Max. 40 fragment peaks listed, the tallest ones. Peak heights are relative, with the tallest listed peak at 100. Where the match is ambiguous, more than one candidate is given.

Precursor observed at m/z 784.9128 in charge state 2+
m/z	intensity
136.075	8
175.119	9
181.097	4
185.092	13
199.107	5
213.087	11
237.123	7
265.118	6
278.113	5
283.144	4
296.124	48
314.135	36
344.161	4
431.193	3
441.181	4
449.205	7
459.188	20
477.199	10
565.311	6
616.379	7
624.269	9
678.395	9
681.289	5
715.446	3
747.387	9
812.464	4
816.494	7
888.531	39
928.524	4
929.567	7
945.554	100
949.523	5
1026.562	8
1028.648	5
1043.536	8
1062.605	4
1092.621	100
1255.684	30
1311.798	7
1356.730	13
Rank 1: DPTYFGPILNYLR
Confidence in the match: firm, 99%
Elemental formula: C75H109N17O20 | Precursor mass error: +4.8 ppm | Protein match: BTB/POZ domain-containing protein KCTD2 (KCTD2, Q14681) | Species: Homo sapiens
Peaks accounted for:
136.075	8	Imm-Y
175.119	9	y1
181.097	4	internal-PT-H2O
185.092	13	a2
199.107	5	internal-PT
213.087	11	b2
237.123	7	internal-TY-CO
265.118	6	internal-TY
278.113	5	internal-NY
283.144	4	n/a
296.124	48	b3-H2O
314.135	36	b3
344.161	4	n/a
431.193	3	n/a
441.181	4	n/a
449.205	7	a4
459.188	20	b4-H2O
477.199	10	b4
565.311	6	y4
616.379	7	n/a
624.269	9	b5
678.395	9	y5
681.289	5	b6
715.446	3	n/a
747.387	9	n/a
812.464	4	n/a
816.494	7	n/a
888.531	39	y7
928.524	4	y8-NH3
929.567	7	n/a
945.554	100	y8
949.523	5	n/a
1026.562	8	n/a
1028.648	5	n/a
1043.536	8	n/a
1062.605	4	n/a
1092.621	100	y9
1255.684	30	y10
1311.798	7	n/a
1356.730	13	y11

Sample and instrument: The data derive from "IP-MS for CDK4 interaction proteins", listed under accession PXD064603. The sample was sourced from Homo sapiens. Conditions of this sample: strain: HEK-293T; material: cells; genotype: Flag empty vector; treatment: anti-Flag immunoprecipitation; time: 48 h after transfection; extract: Flag M2-agarose pull-down, SDS-PAGE. Enzymatic digestion was performed using trypsin. Instrument: Orbitrap Fusion Lumos, HCD.